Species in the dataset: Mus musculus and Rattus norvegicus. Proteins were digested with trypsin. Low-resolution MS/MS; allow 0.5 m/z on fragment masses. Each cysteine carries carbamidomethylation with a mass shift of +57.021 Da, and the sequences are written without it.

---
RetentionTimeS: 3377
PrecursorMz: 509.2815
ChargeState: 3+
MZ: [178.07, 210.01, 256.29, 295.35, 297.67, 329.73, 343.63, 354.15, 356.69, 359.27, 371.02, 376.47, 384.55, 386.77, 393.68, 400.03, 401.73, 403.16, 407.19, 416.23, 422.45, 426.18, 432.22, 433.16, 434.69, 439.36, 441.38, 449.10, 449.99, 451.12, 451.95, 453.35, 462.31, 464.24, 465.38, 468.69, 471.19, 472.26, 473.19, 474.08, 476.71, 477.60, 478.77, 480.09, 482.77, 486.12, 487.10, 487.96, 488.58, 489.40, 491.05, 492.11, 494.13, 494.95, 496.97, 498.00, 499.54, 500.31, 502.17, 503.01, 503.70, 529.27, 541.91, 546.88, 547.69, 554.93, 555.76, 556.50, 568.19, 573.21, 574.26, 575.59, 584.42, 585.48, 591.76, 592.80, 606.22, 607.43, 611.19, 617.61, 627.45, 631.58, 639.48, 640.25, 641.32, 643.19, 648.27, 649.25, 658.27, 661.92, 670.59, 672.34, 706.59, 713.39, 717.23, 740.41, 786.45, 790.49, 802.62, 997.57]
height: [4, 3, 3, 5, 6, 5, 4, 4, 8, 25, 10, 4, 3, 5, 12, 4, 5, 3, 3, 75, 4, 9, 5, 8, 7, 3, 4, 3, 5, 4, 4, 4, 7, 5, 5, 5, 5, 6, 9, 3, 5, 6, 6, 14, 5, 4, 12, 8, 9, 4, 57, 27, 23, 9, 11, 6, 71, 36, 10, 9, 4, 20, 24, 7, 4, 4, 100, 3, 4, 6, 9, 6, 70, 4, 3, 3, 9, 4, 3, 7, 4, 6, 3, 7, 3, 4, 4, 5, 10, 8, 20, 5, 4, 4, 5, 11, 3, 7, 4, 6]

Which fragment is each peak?
359.27: y3
371.02: b6++
393.68: y7++
416.23: y4
426.18: b7-NH3++ or b7-H2O++
499.54: b8++
529.27: y5
555.76: b9++
584.42: b10++
658.27: y6
740.41: b6
786.45: y7
997.57: b8

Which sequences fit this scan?
VREELIQELGPSR (confidence 99%)

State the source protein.
Cytochrome P450 (Cyp2s1, D4A820, Rattus norvegicus), residues 327 to 339.

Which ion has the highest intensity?
It is b9++ at m/z 555.76: the first 9 residues (VREELIQEL), charge 2+.

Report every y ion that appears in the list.
y3, y4, y5, y6 and y7.

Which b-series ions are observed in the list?
b6, b8, b9 and b10.